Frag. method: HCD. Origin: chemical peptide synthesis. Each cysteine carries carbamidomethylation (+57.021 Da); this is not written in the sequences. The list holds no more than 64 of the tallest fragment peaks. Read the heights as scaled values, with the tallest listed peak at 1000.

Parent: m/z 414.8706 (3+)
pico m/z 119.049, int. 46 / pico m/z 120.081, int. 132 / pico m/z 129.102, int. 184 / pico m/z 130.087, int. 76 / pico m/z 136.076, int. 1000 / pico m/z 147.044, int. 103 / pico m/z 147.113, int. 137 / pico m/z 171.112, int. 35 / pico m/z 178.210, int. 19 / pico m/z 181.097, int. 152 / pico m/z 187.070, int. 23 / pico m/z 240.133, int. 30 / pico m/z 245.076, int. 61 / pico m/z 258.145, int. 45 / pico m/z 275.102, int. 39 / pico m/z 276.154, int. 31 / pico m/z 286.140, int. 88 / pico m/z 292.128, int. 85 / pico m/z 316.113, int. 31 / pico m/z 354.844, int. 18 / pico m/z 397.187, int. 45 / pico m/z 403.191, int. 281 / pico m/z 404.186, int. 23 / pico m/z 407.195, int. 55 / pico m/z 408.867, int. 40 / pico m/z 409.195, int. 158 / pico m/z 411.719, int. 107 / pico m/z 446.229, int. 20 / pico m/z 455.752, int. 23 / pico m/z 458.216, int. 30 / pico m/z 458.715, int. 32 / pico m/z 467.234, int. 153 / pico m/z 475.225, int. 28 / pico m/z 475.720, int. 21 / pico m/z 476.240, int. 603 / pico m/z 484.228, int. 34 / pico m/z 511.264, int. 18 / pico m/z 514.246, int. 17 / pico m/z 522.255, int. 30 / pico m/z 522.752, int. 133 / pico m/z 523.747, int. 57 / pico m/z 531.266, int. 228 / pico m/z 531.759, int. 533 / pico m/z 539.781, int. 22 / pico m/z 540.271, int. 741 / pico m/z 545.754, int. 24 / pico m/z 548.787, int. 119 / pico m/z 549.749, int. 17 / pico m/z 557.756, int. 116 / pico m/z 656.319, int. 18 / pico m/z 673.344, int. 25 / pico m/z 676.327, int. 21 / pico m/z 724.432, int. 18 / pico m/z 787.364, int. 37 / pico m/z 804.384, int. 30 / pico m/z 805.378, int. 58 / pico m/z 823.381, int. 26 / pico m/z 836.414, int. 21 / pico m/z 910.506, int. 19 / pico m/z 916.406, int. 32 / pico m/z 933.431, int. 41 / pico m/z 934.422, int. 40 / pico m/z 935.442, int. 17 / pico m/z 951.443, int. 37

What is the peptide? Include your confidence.
1. YQERMKMEK | 0.99

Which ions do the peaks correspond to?
  147.11 y(1)
  276.15 y(2)
  407.20 y(3)
  411.72 y(6) 2+
  476.24 y(7) 2+
  540.27 y(8) 2+
  292.13 b(2)
  836.41 b(6)
  484.23 b(7) 2+
  129.10 y(1)-H2O
  130.09 y(1)-NH3
  258.15 y(2)-H2O
  467.23 y(7)-H2O 2+
  531.27 y(8)-H2O 2+
  531.76 y(8)-NH3 2+
  275.10 b(2)-NH3
  475.23 b(7)-H2O 2+
  408.87 p-H2O 3+
  409.20 p-NH3 3+
  136.08 immonium Y

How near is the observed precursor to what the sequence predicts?
The theoretical m/z is 414.8705, which gives an error of +0.2 ppm.

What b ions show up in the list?
b2, b6 and b7.

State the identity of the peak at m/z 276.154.
That's y(2) at m/z 276.154, in other words the last 2 residues (EK), charge 1+.